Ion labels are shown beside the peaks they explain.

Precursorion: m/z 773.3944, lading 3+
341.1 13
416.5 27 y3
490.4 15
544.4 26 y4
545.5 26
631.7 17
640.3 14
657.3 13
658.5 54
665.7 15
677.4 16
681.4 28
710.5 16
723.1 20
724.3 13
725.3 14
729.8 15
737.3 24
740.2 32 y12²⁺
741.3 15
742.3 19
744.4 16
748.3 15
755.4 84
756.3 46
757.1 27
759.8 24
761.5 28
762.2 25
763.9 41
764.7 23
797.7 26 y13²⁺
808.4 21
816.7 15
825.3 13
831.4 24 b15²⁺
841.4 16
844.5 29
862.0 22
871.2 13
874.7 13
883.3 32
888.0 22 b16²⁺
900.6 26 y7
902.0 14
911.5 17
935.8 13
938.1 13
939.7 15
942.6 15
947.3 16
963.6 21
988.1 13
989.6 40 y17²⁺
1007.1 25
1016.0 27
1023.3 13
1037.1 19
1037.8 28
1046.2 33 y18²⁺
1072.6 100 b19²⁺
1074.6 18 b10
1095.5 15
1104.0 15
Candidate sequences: {"NLLN[Deamidated]GVLDSFNTEQDLQQLR": 0.50, "NLLNGVLDSFN[Deamidated]TEQDLQQLR": 0.20}

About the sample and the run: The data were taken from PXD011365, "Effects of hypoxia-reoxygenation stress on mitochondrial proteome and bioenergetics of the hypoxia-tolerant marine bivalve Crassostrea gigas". The material is from Magallana gigas. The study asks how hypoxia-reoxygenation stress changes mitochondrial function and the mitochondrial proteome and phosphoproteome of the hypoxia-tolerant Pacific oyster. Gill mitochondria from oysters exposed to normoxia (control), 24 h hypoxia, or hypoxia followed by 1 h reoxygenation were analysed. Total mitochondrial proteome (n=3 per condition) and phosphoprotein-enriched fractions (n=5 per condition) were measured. Recorded for this sample: material: gill mitochondria. Enzyme used for proteolysis: trypsin. Dissociation method: CID. The fragment scans are low resolution (about ±0.5 m/z).